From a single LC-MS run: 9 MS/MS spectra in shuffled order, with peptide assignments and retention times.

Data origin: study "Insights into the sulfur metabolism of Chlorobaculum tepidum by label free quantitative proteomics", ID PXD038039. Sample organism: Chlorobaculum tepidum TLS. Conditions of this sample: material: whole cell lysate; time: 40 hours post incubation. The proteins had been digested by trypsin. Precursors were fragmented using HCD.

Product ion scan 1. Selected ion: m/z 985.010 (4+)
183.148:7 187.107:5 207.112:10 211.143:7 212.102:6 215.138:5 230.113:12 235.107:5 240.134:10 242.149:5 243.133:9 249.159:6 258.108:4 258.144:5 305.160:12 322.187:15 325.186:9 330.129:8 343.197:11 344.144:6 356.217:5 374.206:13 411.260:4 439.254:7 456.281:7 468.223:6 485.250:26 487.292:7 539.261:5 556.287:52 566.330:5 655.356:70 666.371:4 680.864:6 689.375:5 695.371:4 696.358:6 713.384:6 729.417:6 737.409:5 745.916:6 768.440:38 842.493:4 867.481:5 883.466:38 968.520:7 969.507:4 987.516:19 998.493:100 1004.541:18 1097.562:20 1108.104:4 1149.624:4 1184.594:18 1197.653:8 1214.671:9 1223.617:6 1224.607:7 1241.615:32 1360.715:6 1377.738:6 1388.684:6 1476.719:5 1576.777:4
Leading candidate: QTLLQEKYPIYILELEKEETSFGSVDDIVAYFR - 99%
Explained peaks: {"322.187": "y2", "485.250": "y3", "556.287": "y4", "655.356": "y5", "768.440": "y6", "883.466": "y7", "998.493": "y8", "1097.562": "y9", "1184.594": "y10", "1241.615": "y11", "1388.684": "y12", "1576.777": "y14", "230.113": "b2", "343.197": "b3", "456.281": "b4", "713.384": "b6", "1004.541": "b8", "1214.671": "b10", "1377.738": "b11", "689.375": "b11²⁺", "745.916": "b12²⁺", "305.160": "y2-NH3", "468.223": "y3-NH3", "539.261": "y4-NH3", "212.102": "b2-H2O", "325.186": "b3-H2O", "439.254": "b4-NH3", "566.330": "b5-H2O", "695.371": "b6-H2O", "696.358": "b6-NH3", "987.516": "b8-NH3", "1197.653": "b10-NH3", "1360.715": "b11-NH3", "680.864": "b11-NH3²⁺", "737.409": "b12-NH3²⁺", "1108.104": "b18-NH3²⁺", "183.148": "int. PI-CO", "187.107": "int. SV", "207.112": "int. SF-CO", "211.143": "int. PI", "215.138": "int. TL", "235.107": "int. SF", "240.134": "int. EK-H2O", "242.149": "int. LQ", "243.133": "int. LE", "258.108": "int. QE", "258.144": "int. EK", "330.129": "int. VDD", "344.144": "int. DDI", "356.217": "int. ILE", "374.206": "int. YPI", "487.292": "int. PIYI", "729.417": "int. PIYILE"}
Recorded at 185.2 min

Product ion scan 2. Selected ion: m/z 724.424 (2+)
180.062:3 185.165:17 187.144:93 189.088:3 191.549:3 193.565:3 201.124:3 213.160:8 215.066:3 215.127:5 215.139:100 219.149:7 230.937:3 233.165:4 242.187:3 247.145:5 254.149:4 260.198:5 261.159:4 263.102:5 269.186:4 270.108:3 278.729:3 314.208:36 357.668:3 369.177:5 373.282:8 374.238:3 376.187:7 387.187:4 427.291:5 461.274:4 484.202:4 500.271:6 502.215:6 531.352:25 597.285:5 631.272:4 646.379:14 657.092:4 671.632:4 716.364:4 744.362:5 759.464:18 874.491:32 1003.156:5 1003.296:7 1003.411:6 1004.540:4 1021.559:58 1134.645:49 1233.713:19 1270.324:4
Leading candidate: TLVLFDIDGTLLK - 99%
Explained peaks: {"260.198": "y2", "373.282": "y3", "531.352": "y5", "646.379": "y6", "759.464": "y7", "874.491": "y8", "1021.559": "y9", "1134.645": "y10", "1233.713": "y11", "215.139": "b2", "314.208": "b3", "427.291": "b4", "242.187": "y2-H2O", "1004.540": "y9-NH3", "187.144": "a2", "185.165": "int. LV-CO", "213.160": "int. LV", "233.165": "int. LF-CO", "261.159": "int. LF", "263.102": "int. FD", "376.187": "int. LFD", "387.187": "int. IDGT"}
Recorded at 177.1 min

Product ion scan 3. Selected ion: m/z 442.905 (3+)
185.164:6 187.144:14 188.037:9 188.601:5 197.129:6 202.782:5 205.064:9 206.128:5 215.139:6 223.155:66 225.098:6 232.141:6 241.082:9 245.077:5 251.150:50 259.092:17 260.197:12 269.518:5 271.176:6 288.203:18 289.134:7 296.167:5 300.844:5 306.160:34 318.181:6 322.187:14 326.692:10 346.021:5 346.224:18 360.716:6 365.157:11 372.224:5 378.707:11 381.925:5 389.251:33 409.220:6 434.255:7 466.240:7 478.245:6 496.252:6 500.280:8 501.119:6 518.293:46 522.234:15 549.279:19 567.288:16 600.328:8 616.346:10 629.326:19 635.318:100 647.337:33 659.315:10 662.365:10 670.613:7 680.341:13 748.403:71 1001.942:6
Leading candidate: ALHSGTLEETIR - 99%
Explained peaks: {"288.203": "y2", "389.251": "y3", "518.293": "y4", "647.337": "y5", "322.187": "b3", "409.220": "b4", "466.240": "b5", "567.288": "b6", "271.176": "y2-NH3", "372.224": "y3-NH3", "500.280": "y4-H2O", "629.326": "y5-H2O", "549.279": "b6-H2O", "662.365": "b7-H2O"}
Recorded at 76.5 min

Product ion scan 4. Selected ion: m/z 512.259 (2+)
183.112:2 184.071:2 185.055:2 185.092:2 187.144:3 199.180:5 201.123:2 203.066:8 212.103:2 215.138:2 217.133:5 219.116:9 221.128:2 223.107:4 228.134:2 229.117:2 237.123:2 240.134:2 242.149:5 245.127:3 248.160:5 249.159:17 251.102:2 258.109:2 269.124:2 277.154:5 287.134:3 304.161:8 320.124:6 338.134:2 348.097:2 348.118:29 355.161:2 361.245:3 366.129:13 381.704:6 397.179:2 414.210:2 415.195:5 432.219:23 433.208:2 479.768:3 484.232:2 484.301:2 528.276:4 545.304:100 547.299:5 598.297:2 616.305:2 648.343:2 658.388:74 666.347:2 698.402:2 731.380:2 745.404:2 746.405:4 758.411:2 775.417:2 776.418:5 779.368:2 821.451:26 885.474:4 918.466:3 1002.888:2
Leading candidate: DSYILQER - 99%
Explained peaks: {"304.161": "y2", "432.219": "y3", "545.304": "y4", "658.388": "y5", "821.451": "y6", "203.066": "b2", "366.129": "b3", "287.134": "y2-NH3", "414.210": "y3-H2O", "415.195": "y3-NH3", "528.276": "y4-NH3", "185.055": "b2-H2O", "348.118": "b3-H2O", "338.134": "a3", "223.107": "int. SY-CO", "242.149": "int. LQ", "249.159": "int. YI-CO", "251.102": "int. SY", "258.109": "int. QE", "277.154": "int. YI"}
Recorded at 71.9 min

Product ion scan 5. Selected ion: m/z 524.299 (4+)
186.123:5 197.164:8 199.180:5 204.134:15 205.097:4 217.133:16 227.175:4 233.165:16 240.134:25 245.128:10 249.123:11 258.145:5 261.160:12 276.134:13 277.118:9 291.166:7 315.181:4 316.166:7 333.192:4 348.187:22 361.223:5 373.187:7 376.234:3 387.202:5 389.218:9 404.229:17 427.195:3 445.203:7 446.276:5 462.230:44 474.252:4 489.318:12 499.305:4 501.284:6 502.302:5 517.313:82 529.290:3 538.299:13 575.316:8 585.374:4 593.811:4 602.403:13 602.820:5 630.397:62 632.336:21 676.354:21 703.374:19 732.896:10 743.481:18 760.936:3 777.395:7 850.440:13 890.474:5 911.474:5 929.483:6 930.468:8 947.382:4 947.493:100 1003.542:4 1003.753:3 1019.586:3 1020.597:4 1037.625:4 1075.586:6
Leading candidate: KGFALLLFEKPFAGINGSGK - 99%
Explained peaks: {"204.134": "y2", "291.166": "y3", "348.187": "y4", "462.230": "y5", "575.316": "y6", "632.336": "y7", "703.374": "y8", "850.440": "y9", "947.493": "y10", "474.252": "y10²⁺", "1075.586": "y11", "538.299": "y11²⁺", "602.820": "y12²⁺", "676.354": "y13²⁺", "732.896": "y14²⁺", "186.123": "b2", "333.192": "b3", "404.229": "b4", "517.313": "b5", "630.397": "b6", "743.481": "b7", "1019.586": "b9", "445.203": "y5-NH3", "929.483": "y10-H2O", "930.468": "y10-NH3", "529.290": "y11-H2O²⁺", "593.811": "y12-H2O²⁺", "315.181": "b3-H2O", "316.166": "b3-NH3", "387.202": "b4-NH3", "499.305": "b5-H2O", "376.234": "a4", "489.318": "a5", "602.403": "a6", "199.180": "int. LL-CO", "205.097": "int. GF", "217.133": "int. PF-CO", "227.175": "int. LL", "233.165": "int. LF-CO", "240.134": "int. EK-H2O", "245.128": "int. PF", "249.123": "int. FE-CO", "258.145": "int. EK", "261.160": "int. LF", "276.134": "int. GFA", "277.118": "int. FE", "373.187": "int. PFAG", "389.218": "int. GFAL", "1020.597": "b9 isotope"}
Recorded at 177.7 min

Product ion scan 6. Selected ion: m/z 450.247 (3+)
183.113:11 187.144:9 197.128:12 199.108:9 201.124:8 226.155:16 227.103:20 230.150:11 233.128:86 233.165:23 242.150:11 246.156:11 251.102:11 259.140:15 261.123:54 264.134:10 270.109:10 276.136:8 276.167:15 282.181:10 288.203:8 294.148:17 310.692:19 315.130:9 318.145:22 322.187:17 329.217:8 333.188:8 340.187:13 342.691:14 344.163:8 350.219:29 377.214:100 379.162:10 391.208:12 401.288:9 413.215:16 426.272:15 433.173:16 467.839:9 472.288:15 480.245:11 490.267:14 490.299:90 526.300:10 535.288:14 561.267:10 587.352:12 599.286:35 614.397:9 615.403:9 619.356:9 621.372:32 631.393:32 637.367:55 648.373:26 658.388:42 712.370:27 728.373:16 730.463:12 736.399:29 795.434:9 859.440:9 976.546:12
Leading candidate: M[Oxidation]PKPEIFLTTR - 99%
Explained peaks: {"276.167": "y2", "377.214": "y3", "490.299": "y4", "637.367": "y5", "976.546": "y8", "599.286": "b5", "712.370": "b6", "859.440": "b7", "259.140": "y2-NH3", "472.288": "y4-H2O", "619.356": "y5-H2O", "535.288": "b5-CH4SO", "648.373": "b6-CH4SO", "340.187": "int. PEI"}
Recorded at 97.4 min

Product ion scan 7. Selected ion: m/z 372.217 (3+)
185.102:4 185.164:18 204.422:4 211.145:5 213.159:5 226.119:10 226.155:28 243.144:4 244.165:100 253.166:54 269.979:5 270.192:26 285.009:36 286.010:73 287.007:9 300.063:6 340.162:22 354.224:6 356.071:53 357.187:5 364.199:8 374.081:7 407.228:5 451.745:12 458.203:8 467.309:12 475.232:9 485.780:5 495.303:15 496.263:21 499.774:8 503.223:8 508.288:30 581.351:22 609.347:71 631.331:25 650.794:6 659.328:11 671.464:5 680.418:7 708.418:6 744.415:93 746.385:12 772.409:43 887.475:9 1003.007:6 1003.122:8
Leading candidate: VLRPQNYPK - 99%
Explained peaks: {"244.165": "y2", "407.228": "y3", "746.385": "y6", "451.745": "y7²⁺", "508.288": "y8²⁺", "213.159": "b2", "708.418": "b6", "226.155": "y2-H2O", "499.774": "y8-NH3²⁺", "185.164": "a2", "680.418": "a6", "340.162": "int. PQN", "495.303": "int. LRPQ", "496.263": "int. RPQN", "503.223": "int. PQNY"}
Recorded at 51.5 min

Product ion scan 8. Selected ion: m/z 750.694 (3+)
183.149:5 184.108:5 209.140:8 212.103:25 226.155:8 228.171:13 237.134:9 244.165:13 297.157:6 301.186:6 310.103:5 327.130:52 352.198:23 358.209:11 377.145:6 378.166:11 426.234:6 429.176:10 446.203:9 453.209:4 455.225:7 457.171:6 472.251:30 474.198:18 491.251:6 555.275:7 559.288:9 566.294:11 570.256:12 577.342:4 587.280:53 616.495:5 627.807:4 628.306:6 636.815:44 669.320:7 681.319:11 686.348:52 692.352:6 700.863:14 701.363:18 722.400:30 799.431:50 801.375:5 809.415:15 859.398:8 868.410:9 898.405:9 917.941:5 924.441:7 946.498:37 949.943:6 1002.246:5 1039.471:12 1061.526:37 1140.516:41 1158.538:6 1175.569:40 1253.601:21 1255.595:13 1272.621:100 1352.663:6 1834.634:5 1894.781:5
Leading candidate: TLHVGEGGM[Oxidation]VITDDKDIYDR - 99%
Explained peaks: {"453.209": "y3", "566.294": "y4", "681.319": "y5", "809.415": "y6", "924.441": "y7", "1039.471": "y8", "1140.516": "y9", "1253.601": "y10", "1352.663": "y11", "949.943": "y17²⁺", "352.198": "b3", "898.405": "b9", "917.941": "y17-CH4SO²⁺"}
Recorded at 95.8 min

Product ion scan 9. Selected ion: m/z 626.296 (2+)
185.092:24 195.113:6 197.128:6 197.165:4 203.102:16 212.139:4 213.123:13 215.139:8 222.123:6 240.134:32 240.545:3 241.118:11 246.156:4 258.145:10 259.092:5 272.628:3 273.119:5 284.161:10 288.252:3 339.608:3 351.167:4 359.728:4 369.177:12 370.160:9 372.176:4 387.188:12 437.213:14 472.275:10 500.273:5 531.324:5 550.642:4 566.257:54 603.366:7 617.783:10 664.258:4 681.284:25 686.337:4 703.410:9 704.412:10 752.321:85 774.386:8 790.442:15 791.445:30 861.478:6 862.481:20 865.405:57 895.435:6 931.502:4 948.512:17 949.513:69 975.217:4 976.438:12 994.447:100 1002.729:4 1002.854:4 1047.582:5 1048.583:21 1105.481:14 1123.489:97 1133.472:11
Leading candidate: KEEIADEFDR - 99%
Explained peaks: {"437.213": "y3", "566.257": "y4", "681.284": "y5", "752.321": "y6", "865.405": "y7", "994.447": "y8", "1123.489": "y9", "258.145": "b2", "387.188": "b3", "500.273": "b4", "686.337": "b6", "273.119": "y2-NH3", "664.258": "y5-NH3", "976.438": "y8-H2O", "1105.481": "y9-H2O", "240.134": "b2-H2O", "241.118": "b2-NH3", "369.177": "b3-H2O", "370.160": "b3-NH3", "472.275": "a4", "617.783": "prec-NH3²⁺", "259.092": "int. EE", "372.176": "int. EEI"}
Probable second peptide in the scan: TTVSASTATAIAR, 2+, precursor 625.34. Ions: b2 203.102, y2 246.156, y5 531.324, y7 703.410, y8 790.442, y9 861.478, y10 948.512, y11 1047.582
Recorded at 67.9 min